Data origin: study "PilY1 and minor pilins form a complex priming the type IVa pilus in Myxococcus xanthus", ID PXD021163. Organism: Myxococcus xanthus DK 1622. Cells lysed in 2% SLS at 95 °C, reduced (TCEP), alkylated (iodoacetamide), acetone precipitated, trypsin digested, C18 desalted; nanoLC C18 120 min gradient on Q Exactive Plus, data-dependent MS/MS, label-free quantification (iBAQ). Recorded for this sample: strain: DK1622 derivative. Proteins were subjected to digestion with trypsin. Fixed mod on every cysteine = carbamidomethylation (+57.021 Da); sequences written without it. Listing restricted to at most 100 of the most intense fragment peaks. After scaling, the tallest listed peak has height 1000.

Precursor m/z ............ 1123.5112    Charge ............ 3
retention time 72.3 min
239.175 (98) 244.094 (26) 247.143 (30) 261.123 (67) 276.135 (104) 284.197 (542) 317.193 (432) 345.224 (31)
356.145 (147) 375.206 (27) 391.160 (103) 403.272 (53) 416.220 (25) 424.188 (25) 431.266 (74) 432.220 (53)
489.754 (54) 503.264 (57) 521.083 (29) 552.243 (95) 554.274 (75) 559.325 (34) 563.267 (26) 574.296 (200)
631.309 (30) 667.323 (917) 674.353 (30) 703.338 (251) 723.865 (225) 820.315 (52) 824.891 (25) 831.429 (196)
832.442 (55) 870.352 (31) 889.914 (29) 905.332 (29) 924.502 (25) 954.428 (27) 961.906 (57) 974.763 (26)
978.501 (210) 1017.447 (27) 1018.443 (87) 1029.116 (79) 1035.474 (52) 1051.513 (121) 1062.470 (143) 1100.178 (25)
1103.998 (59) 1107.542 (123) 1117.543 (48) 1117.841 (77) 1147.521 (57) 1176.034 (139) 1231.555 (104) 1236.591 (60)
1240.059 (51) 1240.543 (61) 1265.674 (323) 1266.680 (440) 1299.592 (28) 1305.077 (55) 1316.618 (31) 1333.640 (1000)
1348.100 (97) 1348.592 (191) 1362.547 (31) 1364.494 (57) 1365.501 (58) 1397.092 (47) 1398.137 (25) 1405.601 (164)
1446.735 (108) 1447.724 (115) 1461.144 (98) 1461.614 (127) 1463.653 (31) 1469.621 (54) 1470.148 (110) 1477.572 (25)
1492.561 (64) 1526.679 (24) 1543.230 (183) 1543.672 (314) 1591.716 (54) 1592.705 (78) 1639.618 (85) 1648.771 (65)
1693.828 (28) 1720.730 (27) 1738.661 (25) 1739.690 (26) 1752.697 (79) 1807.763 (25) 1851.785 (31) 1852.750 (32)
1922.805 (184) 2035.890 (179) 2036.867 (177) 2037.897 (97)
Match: ALVFQDSEQGSHYEESDIPEEFKEAADAAR
Conf.: 99%
Runners-up: -
Mods: none
Backbone bonds with an ion: 24 of 29
From protein: Elongation factor G 2 (fusA2, Q1D777)
Neutral mass: 3367.512 Da
Order not fixed by the main ion series: A1-L2, S7-E8, Y13-E14, A28-R30
Ions assigned: {"y_3": 317.19, "y_4": 432.22, "y_5": 503.26, "y_6": 574.30, "y_7": 703.34, "y_8": 831.43, "y_8^2": 416.22, "y_9": 978.50, "y_9^2": 489.75, "y_10": 1107.54, "y_10^2": 554.27, "y_11": 1236.59, "y_12": 1333.64, "y_12^2": 667.32, "y_13": 1446.74, "y_13^2": 723.87, "y_15": 1648.77, "y_15^2": 824.89, "y_18^2": 1035.47, "y_19^2": 1104.00, "y_20^2": 1147.52, "y_21^2": 1176.03, "y_22^2": 1240.06, "y_24^2": 1348.10, "y_25^2": 1405.60, "y_26^2": 1469.62, "y_27^3": 1029.12, "y_28^2": 1592.71, "b_3": 284.20, "b_4": 431.27, "b_5": 559.33, "b_6": 674.35, "b_12": 1299.59, "b_14": 1591.72, "b_15": 1720.73, "b_16": 1807.76, "b_17": 1922.81, "b_17^2": 961.91, "b_18": 2035.89, "b_18^2": 1018.44, "b_24^2": 1398.14, "b_27^2": 1526.68, "y_12-NH3": 1316.62, "y_22-NH3^2": 1231.56, "y_25-NH3^2": 1397.09, "y_26-NH3^2": 1461.14, "a_4": 403.27, "precursor-NH3^3": 1117.84, "int(QD)": 244.09, "int(VF)": 247.14, "int(FQ)": 276.14, "int(PEE)": 356.15, "int(VFQ)": 375.21, "int(FQD)": 391.16, "int(PEEFK)": 631.31, "y_24^2 13C": 1348.59}